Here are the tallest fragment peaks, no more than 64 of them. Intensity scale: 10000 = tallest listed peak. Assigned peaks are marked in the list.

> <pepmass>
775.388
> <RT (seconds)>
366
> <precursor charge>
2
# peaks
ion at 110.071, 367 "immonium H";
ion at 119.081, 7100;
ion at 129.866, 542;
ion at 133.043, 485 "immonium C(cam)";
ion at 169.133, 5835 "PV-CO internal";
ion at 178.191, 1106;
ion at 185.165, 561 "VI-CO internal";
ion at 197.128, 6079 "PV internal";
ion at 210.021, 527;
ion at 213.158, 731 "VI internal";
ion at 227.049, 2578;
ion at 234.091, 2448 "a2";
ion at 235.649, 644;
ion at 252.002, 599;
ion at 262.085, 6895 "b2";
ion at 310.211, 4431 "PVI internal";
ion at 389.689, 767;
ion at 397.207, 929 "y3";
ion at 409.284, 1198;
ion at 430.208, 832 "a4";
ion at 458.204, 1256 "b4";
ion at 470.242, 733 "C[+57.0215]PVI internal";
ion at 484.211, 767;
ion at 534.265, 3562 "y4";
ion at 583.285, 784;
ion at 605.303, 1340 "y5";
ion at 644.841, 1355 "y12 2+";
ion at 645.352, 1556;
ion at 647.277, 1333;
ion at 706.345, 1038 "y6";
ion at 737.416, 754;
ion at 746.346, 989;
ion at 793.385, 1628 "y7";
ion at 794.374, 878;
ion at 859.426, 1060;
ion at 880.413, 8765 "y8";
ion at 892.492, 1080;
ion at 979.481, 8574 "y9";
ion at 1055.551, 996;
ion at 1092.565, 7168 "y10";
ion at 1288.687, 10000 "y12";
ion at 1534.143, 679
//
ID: TC[+57.0215]PVIVSSTAHYSK
Probability correct: 99%
Runners-up: none
Modifications: carbamidomethylation on C2; Calculated monoisotopic mass: 1548.7606 Da; Bond coverage: 9 of 13; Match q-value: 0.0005; Order not shown by the fragments: T1-C2, P3-V4, Y12-K14

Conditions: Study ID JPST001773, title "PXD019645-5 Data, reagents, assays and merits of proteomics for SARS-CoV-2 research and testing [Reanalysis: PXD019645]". The proteins had been digested by trypsin. Measurements were performed with Orbitrap Fusion Lumos as the instrument.